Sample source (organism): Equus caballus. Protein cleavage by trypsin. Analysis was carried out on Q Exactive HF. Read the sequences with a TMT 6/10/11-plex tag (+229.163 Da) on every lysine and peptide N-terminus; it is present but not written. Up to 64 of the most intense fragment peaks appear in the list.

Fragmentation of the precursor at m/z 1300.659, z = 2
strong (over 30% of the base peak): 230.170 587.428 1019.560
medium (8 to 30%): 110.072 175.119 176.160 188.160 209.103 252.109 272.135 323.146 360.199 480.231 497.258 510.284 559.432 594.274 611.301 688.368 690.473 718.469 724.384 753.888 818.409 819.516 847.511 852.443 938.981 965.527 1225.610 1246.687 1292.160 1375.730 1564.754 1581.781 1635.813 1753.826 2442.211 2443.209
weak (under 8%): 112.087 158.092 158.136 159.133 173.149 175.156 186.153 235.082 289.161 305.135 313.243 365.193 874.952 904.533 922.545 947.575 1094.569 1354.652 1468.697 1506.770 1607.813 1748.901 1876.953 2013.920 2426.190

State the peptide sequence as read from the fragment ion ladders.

Precursor m/z 1300.659 at 2+ works out to 2599.303 Da neutral mass.

y fragments, read from the C-terminus, starting with one water and one proton (19.018):
y1 175.119: +156.101 = R
y2 289.161: +114.042 = N
y3 360.199: +71.038 = A
y4 497.258: +137.059 = H
y5 611.301: +114.043 = N
y6 724.384: +113.083 = L/I
y7 852.443: +128.059 = Q
y8 965.527: +113.084 = L/I
y9 1094.569: +129.042 = E
y10 1225.610: +131.041 = M
y11 1354.652: +129.042 = E
y12 1468.697: +114.045 = N
y13 1581.781: +113.084 = L/I
y15 1753.826: +172.045 = a gap that could be D + G
y17 2013.920: +260.094 = a gap that could be E + M
Subtract the last y ion from the whole peptide (MH+): 586.39 = K(+229.16) with the terminal +229.16

Here is the b series, read from the N-terminus and starting from a proton (1.007):
b1 587.428: +586.421 = K(+229.16) with the terminal +229.16
b2 718.469: +131.041 = M
b3 847.511: +129.042 = E
b4 904.533: +57.022 = G
b5 1019.560: +115.027 = D
b7 1246.687: +227.127 = a gap that could be A + R, or L/I + N, or Q + V
b8 1375.730: +129.043 = E
b9 1506.770: +131.040 = M
b10 1635.813: +129.043 = E
b11 1748.901: +113.088 = L/I
b12 1876.953: +128.052 = Q

Match = KMEGDLNEMEIQLNHANR, mass (calc.) = 2599.325 Da. The masses do not tell L from I, so that choice is not read from the ladders.

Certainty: 0.99
Peak assignments:
  175.119 y1
  289.161 y2
  360.199 y3
  497.258 y4
  611.301 y5
  724.384 y6
  852.443 y7
  965.527 y8
  1094.569 y9
  1225.610 y10
  1354.652 y11
  1468.697 y12
  1581.781 y13
  1753.826 y15
  2013.920 y17
  587.428 b1
  718.469 b2
  847.511 b3
  904.533 b4
  1019.560 b5
  1246.687 b7
  1375.730 b8
  1506.770 b9
  753.888 b9++
  1635.813 b10
  818.409 b10++
  1748.901 b11
  874.952 b11++
  1876.953 b12
  938.981 b12++
  158.092 y1-NH3
  272.135 y2-NH3
  480.231 y4-NH3
  594.274 y5-NH3
  1564.754 y13-NH3
  559.432 a1
  690.473 a2
  819.516 a3
  1607.813 a10
  1292.160 prec-NH3++
  209.103 internal-HA
  252.109 internal-NH
  323.146 internal-NHA
  365.193 internal-LNH
  110.072 imm H
  112.087 imm R-NH3
  230.170 cleaved tag